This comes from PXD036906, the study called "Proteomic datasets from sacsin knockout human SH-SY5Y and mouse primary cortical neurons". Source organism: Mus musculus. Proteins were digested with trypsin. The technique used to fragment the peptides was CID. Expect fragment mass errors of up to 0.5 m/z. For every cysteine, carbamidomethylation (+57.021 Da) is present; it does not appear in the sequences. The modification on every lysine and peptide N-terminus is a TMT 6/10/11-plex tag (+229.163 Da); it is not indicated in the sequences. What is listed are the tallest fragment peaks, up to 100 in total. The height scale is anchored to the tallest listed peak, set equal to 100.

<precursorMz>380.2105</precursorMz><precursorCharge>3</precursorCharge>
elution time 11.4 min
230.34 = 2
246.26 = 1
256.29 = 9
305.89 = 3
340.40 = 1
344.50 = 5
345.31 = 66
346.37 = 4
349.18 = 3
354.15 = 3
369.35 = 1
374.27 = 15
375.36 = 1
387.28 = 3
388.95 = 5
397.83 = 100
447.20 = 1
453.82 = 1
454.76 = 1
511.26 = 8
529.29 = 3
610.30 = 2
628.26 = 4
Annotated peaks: 374.27 [y3+ +QAR] | 511.26 [y4+ +H] | 256.29 [y4++] | 349.18 [y6++ +SV] | 397.83 [y7++ +P] | 345.31 [b1+ +D] | 529.29 [b3+ +PS] | 628.26 [b4+ +V] | 388.95 [y7-H2O++] | 375.36 [y3+ 13C]
Ranked matches:
1. DPSVHQAR | very high
Calculated monoisotopic mass: 1137.6094 Da
Precursor error: +0.3 ppm
Cleavages seen: 5 of 7
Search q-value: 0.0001
From protein: Tetratricopeptide repeat protein 1 (Ttc1, Q91Z38)
Protein positions: 219-226